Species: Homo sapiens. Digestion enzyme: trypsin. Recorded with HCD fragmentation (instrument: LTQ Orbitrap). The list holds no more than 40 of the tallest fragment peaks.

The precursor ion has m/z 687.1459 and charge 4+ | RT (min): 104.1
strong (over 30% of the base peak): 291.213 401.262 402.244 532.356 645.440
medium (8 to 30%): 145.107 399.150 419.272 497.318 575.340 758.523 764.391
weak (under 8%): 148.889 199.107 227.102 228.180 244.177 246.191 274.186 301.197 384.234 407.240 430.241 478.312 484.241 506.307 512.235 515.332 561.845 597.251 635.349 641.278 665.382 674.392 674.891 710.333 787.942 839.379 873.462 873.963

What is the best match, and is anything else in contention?
(+144.10)-VYVEELK(+144.10)PTPEGDLEILLQK(+144.10) (high)

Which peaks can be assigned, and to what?
291.213: y1
419.272: y2
532.356: y3
645.440: y4
758.523: y5
244.177: b1
407.240: b2
506.307: b3
635.349: b4
764.391: b5
575.340: b7++
674.392: b9++
873.462: b13++
274.186: y1-NH3
401.262: y2-H2O
402.244: y2-NH3
515.332: y3-NH3
665.382: b9-H2O++
478.312: a3
199.107: internal-PT
227.102: internal-PE
399.150: internal-PEGD
512.235: internal-PEGDL
597.251: internal-PTPEGD
641.278: internal-PEGDLE
674.891: b9++ isotope
873.963: b13++ isotope